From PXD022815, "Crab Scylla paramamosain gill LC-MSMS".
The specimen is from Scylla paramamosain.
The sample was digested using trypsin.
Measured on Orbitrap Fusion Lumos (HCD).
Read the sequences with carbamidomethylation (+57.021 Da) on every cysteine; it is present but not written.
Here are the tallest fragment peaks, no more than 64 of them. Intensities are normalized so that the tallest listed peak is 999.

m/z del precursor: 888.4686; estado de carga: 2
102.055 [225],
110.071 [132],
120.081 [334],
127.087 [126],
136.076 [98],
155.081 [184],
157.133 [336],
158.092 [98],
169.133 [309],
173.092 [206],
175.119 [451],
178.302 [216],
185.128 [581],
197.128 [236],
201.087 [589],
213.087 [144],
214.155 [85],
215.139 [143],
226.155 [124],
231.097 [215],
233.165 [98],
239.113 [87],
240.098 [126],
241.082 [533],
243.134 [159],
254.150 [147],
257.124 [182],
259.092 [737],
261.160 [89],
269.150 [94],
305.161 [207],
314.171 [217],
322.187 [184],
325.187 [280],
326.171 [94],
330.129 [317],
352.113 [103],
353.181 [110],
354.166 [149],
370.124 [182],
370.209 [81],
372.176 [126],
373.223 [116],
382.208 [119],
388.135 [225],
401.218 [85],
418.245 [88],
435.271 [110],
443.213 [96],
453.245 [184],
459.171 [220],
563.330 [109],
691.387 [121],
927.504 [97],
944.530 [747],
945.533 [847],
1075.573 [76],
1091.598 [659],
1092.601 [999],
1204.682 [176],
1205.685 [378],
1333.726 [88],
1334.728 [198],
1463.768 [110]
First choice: IAEEEIFGPVQQIFR
Confidence: confident, 99%
Backbone bonds with an ion: 11 of 14
Organism: Scylla paramamosain
Observed mass: 1774.923 Da
Fragment ions:
y1	175.119
y2	322.187
y3	435.271
y4	563.330
y5	691.387
y8	944.530
y9	1091.598
y10	1204.682
y11	1333.726
b2	185.128
b3	314.171
b4	443.213
y1-NH3	158.092
y2-NH3	305.161
y3-NH3	418.245
y8-NH3	927.504
a2	157.133
int GPV	254.150
int PVQ	325.187
int AEE	330.129
int EEI-H2O	354.166
int EEE-H2O	370.124
int QQI	370.209
int EEI	372.176
int GPVQ	382.208
int EEE	388.135
int FGPV	401.218
int PVQQ	453.245
int AEEE	459.171
imm E	102.055
imm F	120.081
y8 isotope	945.533